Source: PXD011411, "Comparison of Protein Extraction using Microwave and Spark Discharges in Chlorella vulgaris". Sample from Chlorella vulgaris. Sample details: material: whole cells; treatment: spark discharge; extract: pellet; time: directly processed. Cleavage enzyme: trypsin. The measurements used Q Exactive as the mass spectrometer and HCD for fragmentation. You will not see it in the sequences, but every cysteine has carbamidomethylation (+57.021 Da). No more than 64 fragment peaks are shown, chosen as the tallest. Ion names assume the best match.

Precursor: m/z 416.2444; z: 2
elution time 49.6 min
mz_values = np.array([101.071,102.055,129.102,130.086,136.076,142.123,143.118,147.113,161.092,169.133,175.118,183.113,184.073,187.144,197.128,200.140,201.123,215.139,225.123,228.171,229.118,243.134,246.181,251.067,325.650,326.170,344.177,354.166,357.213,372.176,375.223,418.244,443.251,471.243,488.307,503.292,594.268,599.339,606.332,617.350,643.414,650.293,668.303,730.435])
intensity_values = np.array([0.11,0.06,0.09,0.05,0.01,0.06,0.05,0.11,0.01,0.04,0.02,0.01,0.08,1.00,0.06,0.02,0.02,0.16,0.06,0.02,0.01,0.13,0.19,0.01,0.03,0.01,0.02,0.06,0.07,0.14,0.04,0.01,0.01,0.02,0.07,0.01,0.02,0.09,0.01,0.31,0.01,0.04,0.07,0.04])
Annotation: 147.113: y(1), 246.181: y(2), 375.223: y(3), 488.307: y(4), 617.350: y(5), 730.435: y(6), 215.139: b(2), 344.177: b(3), 129.102: y(1)-18, 130.086: y(1)-17, 228.171: y(2)-18, 357.213: y(3)-18, 599.339: y(5)-18, 197.128: b(2)-18, 326.170: b(3)-18, 187.144: a(2), 201.123: internal EV-28, 225.123: internal IE-18, 229.118: internal EV, 243.134: internal IE, 354.166: internal ELE-18, 372.176: internal ELE, 471.243: internal ELEV, 102.055: immonium E
Ranked matches: {"TIELEVK": "99%"}
PTMs: none
Molecular formula: C37H66N8O13
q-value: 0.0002
Source protein: Uncharacterized protein (D9Q98_009591, A0A9D4TFG6)
Residues: 53-59
Protein's organism: Chlorella vulgaris
Neutral mass: 830.474 Da
Order not fixed by the main ion series: none